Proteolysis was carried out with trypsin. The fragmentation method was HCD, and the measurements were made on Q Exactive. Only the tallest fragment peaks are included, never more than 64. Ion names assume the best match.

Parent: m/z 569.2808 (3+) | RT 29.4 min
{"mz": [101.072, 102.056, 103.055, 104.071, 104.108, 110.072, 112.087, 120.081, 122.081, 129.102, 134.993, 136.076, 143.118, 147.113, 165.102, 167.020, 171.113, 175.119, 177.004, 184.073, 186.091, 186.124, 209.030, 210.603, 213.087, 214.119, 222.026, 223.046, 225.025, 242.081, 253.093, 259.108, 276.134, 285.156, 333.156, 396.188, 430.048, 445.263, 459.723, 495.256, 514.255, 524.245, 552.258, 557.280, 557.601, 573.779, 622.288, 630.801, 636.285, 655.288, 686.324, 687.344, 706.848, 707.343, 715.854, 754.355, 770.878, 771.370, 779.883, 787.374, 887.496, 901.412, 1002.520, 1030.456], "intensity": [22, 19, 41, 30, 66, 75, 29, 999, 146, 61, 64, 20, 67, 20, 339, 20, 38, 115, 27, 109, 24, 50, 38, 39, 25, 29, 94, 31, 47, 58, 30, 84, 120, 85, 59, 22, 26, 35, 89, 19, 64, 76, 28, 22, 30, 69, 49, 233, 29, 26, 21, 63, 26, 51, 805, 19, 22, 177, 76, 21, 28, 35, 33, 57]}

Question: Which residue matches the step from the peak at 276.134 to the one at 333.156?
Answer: Peak-to-peak difference 57.022; matches glycine (G), residue mass 57.021.

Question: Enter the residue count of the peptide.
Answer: 14 amino acid residues.

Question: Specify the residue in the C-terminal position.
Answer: Residue: arginine (R).

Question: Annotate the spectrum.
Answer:
y1 +R 175.119
y3 +NR 445.263
y7 2+ 459.723
y8 2+ +E 524.245
y9 2+ +V 573.779
y10 2+ +N 630.801
y11 2+ +I 687.344
y12 2+ +G 715.854
y13 2+ +Q 779.883
b2 +FQ 276.134
b3 +G 333.156
y4-NH3 557.280
y5-NH3 686.324
y6-NH3 787.374
y7-NH3 901.412
y8-NH3 1030.456
y10-NH3 2+ 622.288
y12-H2O 2+ 706.848
y12-NH3 2+ 707.343
y13-H2O 2+ 770.878
b2-NH3 259.108
b7-NH3 771.370
GI-CO internal 143.118
GI internal 171.113
NV-CO internal 186.124
NV internal 214.119
GIN internal 285.156
immonium Q 101.072
immonium E 102.056
immonium R-NH3 112.087
immonium F 120.081

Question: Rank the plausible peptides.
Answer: FQGINVENTEENRR 0.99

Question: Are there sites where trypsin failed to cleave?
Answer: Missed sites: 1, after R13.

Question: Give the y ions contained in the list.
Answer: y1, y3, y7, y8, y9, y10, y11, y12 and y13.

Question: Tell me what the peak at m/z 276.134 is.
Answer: The peak at m/z 276.134 comes from b2, that is, the first 2 residues (FQ), charge 1+.

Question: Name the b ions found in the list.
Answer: b2 and b3.